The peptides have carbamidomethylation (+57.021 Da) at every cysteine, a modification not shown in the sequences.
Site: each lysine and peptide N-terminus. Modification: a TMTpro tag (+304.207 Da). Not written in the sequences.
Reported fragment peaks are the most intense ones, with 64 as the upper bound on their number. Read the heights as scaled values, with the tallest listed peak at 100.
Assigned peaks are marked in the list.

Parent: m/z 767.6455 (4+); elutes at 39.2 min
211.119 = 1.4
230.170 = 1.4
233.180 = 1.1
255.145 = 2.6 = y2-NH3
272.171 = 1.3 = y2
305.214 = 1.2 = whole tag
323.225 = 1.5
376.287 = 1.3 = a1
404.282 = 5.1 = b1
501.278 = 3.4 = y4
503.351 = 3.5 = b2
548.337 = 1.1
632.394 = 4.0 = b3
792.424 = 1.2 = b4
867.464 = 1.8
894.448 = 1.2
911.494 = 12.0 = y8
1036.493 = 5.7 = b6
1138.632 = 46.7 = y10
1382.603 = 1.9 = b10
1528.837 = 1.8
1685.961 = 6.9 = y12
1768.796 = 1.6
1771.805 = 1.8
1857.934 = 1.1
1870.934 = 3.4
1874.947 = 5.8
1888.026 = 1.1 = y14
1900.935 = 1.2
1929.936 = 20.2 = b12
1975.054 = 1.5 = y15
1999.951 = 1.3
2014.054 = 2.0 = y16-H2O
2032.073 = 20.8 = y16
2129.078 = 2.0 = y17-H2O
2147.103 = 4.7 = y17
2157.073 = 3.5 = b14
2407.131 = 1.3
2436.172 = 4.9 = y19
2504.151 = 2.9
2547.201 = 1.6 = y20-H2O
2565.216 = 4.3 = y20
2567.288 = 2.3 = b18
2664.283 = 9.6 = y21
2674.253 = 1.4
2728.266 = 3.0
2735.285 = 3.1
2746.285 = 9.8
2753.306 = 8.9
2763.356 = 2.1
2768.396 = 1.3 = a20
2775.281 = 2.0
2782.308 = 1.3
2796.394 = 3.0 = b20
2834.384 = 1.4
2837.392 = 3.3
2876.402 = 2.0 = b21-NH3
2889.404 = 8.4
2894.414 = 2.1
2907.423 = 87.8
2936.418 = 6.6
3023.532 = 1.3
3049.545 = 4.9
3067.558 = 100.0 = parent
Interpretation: VVECEDGSSDKDARPALETQPR
Certainty: 99%
Modified residues: only the fixed ones
Elemental formula: C115[13C]14H213N33[15N]4O46S
Calculated monoisotopic mass: 3066.5537 Da
Precursor mass error: -0.3 ppm
Backbone bonds with an ion: 13 of 21
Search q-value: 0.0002
Protein: Family with sequence similarity 169, member A (Fam169a, A0A8I6G2A6)
Observed mass: 3066.553 Da

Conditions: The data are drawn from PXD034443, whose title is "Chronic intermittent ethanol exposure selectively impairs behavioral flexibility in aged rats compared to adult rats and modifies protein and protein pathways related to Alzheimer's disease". The material is from Rattus norvegicus. Sample details: material: hippocampus; time: aged (70 weeks old at start); tmt mix: ethanol gavage and water gavage rats; fraction: 14. Digestion protease: trypsin. MS instrument: Q Exactive HF.